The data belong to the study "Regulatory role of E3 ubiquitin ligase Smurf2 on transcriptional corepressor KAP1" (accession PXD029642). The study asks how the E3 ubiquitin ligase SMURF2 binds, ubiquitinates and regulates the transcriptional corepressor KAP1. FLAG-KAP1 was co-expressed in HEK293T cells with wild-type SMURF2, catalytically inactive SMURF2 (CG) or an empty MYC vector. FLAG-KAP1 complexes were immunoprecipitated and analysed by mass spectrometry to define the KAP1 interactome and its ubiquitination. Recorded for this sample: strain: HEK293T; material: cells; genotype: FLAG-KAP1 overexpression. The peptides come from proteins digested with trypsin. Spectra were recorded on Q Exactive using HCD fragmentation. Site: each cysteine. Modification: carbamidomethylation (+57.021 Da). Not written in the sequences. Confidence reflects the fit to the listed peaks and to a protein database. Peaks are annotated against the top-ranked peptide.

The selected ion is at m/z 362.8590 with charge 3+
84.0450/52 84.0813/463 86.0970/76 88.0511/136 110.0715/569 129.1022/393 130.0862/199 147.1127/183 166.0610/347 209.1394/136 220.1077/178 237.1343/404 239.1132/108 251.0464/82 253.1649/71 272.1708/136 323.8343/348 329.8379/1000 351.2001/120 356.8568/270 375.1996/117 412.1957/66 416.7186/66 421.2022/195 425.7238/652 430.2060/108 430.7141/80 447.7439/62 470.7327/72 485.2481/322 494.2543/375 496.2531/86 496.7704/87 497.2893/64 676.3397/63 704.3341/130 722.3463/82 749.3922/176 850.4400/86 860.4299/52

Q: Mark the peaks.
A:
m/z 84.0450: imm(E-18)
m/z 84.0813: imm(K-17)
m/z 110.0715: imm(H)
m/z 129.1022: y1-18
m/z 130.0862: y1-17
m/z 147.1127: y1
m/z 209.1394: a2
m/z 237.1343: b2
m/z 239.1132: int(HT)
m/z 329.8379: y8^3
m/z 356.8568: parent-18^3
m/z 375.1996: y6^2
m/z 416.7186: y7-18^2
m/z 425.7238: y7^2
m/z 470.7327: b8^2
m/z 485.2481: y8-18^2
m/z 494.2543: y8^2
m/z 749.3922: y6
m/z 850.4400: y7

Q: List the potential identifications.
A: VHTGERPYK (prob. 90%)